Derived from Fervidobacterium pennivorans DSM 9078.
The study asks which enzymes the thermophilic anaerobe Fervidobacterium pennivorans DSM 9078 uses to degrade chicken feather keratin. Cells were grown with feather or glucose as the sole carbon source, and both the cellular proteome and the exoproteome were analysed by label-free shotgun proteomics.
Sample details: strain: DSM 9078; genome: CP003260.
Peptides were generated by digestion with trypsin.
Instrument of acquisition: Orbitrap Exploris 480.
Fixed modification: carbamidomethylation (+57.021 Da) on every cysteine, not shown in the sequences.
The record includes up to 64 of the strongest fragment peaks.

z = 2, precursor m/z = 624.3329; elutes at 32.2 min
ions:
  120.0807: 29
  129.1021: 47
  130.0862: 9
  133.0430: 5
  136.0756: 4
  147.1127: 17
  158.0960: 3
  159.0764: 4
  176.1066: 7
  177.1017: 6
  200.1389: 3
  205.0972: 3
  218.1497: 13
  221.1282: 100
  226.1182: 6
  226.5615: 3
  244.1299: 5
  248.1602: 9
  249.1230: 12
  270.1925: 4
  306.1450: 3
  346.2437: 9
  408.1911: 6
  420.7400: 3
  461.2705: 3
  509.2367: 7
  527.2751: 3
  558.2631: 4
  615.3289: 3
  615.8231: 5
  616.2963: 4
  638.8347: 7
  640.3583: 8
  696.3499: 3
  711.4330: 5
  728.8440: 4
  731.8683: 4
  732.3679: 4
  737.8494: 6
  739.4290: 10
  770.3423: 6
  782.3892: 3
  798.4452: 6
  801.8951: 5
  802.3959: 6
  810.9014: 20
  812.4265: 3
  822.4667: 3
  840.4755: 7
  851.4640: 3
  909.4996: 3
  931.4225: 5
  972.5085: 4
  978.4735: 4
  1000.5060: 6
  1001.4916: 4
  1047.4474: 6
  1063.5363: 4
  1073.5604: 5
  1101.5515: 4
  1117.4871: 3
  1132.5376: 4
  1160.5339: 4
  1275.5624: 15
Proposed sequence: RIPCLVTCTK [near certain]
Formula: C52H94N16O15S2; Precursor error: -1.1 ppm; Intensity explained: 33%; Bond coverage: 7 of 9; Protein: Electron transfer flavoprotein, beta subunit (Ferpe_1161, H9UCL7); Residues: 171-180; Protein's organism: Fervidobacterium pennivorans; Neutral mass: 1246.651 Da
Ions assigned: {"147.1127": "y1 +K", "248.1602": "y2 +T", "408.1911": "y3 +C", "509.2367": "y4 +T", "978.4735": "y8", "270.1925": "b2 +RI", "527.2751": "b4 +PC", "640.3583": "b5 +L", "739.4290": "b6 +V", "840.4755": "b7 +T", "420.7400": "b7++", "1000.5060": "b8 +C", "1101.5515": "b9 +T", "129.1021": "y1-H2O", "130.0862": "y1-NH3", "822.4667": "b7-H2O", "711.4330": "a6", "972.5085": "a8", "1073.5604": "a9", "615.3289": "parent-H2O++", "615.8231": "parent-NH3++", "133.0430": "imm. C(cam)"}